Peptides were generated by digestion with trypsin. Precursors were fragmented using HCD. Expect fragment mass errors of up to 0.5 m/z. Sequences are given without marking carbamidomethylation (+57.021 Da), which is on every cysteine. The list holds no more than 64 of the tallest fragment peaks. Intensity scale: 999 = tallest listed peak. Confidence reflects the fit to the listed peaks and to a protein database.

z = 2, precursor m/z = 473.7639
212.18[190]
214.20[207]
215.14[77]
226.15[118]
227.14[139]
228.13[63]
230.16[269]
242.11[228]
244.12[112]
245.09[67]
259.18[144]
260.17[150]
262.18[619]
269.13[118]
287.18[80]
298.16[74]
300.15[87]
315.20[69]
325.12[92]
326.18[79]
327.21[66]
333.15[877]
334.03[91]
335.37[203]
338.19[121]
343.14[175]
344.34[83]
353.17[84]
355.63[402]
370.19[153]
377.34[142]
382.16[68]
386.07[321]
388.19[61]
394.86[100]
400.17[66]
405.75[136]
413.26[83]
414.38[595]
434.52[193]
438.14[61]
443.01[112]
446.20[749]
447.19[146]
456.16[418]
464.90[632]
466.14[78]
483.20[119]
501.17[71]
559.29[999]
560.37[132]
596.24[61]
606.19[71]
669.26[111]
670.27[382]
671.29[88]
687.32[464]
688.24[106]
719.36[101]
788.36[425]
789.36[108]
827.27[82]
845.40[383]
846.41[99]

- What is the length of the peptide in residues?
  Residue count: 9.

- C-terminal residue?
  The residue is lysine (K).

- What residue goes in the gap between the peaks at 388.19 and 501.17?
  A difference of 112.98 is observed; it matches leucine or isoleucine (L/I), residue mass 113.08.

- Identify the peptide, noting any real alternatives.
  1. TGTQLLADK (near certain)

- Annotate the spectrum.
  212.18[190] ?
214.20[207] ?
215.14[77] ?
226.15[118] ?
227.14[139] ?
228.13[63] ?
230.16[269] ?
242.11[228] b3-H2O
244.12[112] y2-H2O
245.09[67] ?
259.18[144] ?
260.17[150] b3
262.18[619] y2
269.13[118] ?
287.18[80] ?
298.16[74] ?
300.15[87] ?
315.20[69] y3-H2O
325.12[92] ?
326.18[79] ?
327.21[66] ?
333.15[877] y3
334.03[91] ?
335.37[203] ?
338.19[121] ?
343.14[175] ?
344.34[83] ?
353.17[84] ?
355.63[402] ?
370.19[153] b4-H2O
377.34[142] ?
382.16[68] ?
386.07[321] ?
388.19[61] b4
394.86[100] y7^2
400.17[66] ?
405.75[136] ?
413.26[83] ?
414.38[595] ?
434.52[193] ?
438.14[61] ?
443.01[112] ?
446.20[749] y4
447.19[146] y4 iso1
456.16[418] ?
464.90[632] p-H2O^2
466.14[78] ?
483.20[119] b5-H2O
501.17[71] b5
559.29[999] y5
560.37[132] y5 iso1
596.24[61] b6-H2O
606.19[71] ?
669.26[111] ?
670.27[382] ?
671.29[88] ?
687.32[464] y6
688.24[106] y6 iso1
719.36[101] ?
788.36[425] y7
789.36[108] y7 iso1
827.27[82] ?
845.40[383] y8
846.41[99] y8 iso1